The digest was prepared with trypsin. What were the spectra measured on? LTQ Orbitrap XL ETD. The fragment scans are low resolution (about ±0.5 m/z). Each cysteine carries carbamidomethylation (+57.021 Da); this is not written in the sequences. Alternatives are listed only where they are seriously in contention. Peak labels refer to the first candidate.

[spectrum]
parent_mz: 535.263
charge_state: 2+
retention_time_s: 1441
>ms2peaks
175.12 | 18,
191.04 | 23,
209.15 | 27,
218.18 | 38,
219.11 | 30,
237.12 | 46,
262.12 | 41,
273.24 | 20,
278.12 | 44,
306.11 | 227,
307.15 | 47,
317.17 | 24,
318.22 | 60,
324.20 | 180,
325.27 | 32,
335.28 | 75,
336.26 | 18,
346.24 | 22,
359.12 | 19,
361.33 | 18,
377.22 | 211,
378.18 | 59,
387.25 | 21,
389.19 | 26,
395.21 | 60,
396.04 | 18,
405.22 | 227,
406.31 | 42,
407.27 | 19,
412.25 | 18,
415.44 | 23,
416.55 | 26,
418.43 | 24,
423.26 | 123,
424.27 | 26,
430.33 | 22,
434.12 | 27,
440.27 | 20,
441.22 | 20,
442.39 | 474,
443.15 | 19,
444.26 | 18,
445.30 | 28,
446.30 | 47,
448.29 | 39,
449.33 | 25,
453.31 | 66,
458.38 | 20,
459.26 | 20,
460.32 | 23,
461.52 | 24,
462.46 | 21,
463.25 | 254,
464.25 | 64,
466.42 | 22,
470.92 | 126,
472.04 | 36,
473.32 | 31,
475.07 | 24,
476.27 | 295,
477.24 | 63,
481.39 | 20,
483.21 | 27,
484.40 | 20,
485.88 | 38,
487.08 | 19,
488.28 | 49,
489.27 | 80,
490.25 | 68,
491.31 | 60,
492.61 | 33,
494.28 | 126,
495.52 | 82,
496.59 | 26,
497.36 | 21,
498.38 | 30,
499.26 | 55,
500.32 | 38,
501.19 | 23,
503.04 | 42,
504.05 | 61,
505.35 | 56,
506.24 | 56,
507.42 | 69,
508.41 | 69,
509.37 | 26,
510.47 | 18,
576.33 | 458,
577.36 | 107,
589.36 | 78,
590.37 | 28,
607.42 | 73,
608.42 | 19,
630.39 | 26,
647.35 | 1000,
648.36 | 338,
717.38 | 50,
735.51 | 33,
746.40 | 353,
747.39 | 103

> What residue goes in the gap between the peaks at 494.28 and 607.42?
The difference is 113.14, which corresponds to leucine or isoleucine (L/I), residue mass 113.08.

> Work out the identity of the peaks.
- 175.12: y1
- 335.28: y2
- 463.25: y3
- 576.33: y4
- 647.35: y5
- 746.40: y6
- 442.39: y7^2
- 470.92: y8^2
- 324.20: b3
- 423.26: b4
- 494.28: b5
- 607.42: b6
- 735.51: b7
- 317.17: y2-H2O
- 306.11: b3-H2O
- 405.22: b4-H2O
- 476.27: b5-H2O
- 589.36: b6-H2O
- 717.38: b7-H2O
- 406.31: b4-H2O 13C
- 424.27: b4 13C
- 464.25: y3 13C
- 477.24: b5-H2O 13C
- 577.36: y4 13C
- 590.37: b6-H2O 13C
- 608.42: b6 13C
- 648.36: y5 13C
- 747.39: y6 13C

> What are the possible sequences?
EGHVALQCR
Conf.: 99%
Not ruled out: none close

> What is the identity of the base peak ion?
m/z 647.35, ion y5, the last 5 residues (ALQCR), charge 1+.

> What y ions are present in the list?
y1, y2, y3, y4, y5, y6, y7 and y8.